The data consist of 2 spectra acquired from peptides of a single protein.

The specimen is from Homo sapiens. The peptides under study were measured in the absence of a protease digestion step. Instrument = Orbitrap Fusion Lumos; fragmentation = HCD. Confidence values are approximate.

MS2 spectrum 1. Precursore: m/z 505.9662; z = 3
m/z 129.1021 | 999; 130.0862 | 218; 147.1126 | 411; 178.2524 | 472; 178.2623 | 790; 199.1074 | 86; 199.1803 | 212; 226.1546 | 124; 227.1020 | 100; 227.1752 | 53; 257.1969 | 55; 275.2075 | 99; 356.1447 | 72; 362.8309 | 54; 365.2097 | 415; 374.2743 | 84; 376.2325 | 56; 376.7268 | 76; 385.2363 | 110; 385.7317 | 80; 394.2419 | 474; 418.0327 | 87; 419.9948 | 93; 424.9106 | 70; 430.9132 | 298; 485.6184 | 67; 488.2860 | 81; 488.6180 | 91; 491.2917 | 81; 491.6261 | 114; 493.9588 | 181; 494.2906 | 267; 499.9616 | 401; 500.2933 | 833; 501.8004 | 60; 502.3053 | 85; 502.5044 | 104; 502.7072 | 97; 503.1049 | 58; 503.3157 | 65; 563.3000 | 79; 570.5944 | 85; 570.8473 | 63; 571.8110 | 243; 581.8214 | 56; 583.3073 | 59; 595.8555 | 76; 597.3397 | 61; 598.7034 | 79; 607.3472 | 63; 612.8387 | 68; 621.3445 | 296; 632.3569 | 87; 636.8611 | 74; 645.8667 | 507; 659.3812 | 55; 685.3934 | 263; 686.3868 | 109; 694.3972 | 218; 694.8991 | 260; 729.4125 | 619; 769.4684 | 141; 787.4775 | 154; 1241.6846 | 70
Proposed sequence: KVRKSSTPEEVKK
How sure: very strong
What each peak is: 129.1021: y1-H2O, 500.2933: parent-NH3 3+, 729.4125: y6, 394.2419: b7 2+, 365.2097: y6 2+, 147.1126: y1, 499.9616: parent-H2O 3+, 621.3445: b11 2+, 685.3934: b12 2+, 694.8991: y12 2+ 13C, 571.8110: b10 2+, 130.0862: y1-NH3, 694.3972: y12 2+, 787.4775: b7, 769.4684: b7-H2O, 385.2363: b7-H2O 2+, 227.1020: int. PE, 275.2075: y2, 632.3569: y5, 199.1074: int. TP, 374.2743: y3, 385.7317: b7-NH3 2+, 563.3000: b10-NH3 2+, 356.1447: int. PEE, 1241.6846: b11, 503.3157: y4, 583.3073: int. PEEVK, 257.1969: y2-H2O

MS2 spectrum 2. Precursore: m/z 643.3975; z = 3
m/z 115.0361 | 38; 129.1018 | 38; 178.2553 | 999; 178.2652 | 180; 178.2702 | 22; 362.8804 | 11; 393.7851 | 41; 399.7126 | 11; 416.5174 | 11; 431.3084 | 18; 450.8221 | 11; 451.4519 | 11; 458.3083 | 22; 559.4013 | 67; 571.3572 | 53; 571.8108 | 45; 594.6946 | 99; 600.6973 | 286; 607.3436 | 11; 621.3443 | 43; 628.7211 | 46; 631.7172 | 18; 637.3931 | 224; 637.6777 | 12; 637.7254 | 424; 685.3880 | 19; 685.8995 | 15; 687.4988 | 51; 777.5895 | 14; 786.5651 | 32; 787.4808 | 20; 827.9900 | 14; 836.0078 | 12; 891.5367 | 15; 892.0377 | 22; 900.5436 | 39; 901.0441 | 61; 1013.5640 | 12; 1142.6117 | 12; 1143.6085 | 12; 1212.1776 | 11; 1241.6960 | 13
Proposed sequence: KVRKSSTPEEVKKRKK
How sure: very strong
What each peak is: 637.7254: parent-NH3 3+, 600.6973: y15 3+, 637.3931: parent-H2O 3+, 559.4013: y4, 901.0441: y15 2+ 13C, 571.3572: y9 2+, 687.4988: y5, 571.8108: b10 2+, 621.3443: b11 2+, 393.7851: y6 2+, 900.5436: y15 2+, 129.1018: y1-H2O, 786.5651: y6, 892.0377: y15-NH3 2+, 458.3083: y7 2+, 787.4808: b7, 685.3880: b12 2+, 431.3084: y3, 891.5367: b15 2+, 1241.6960: b11, 1143.6085: b10 13C, 1142.6117: b10, 1013.5640: b9

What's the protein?
Cofilin-1 (CFL1, P23528).

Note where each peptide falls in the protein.
KVRKSSTPEEVKK (19-31), KVRKSSTPEEVKKRKK (19-34).

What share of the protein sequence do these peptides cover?
Coverage 10% (16/166 residues).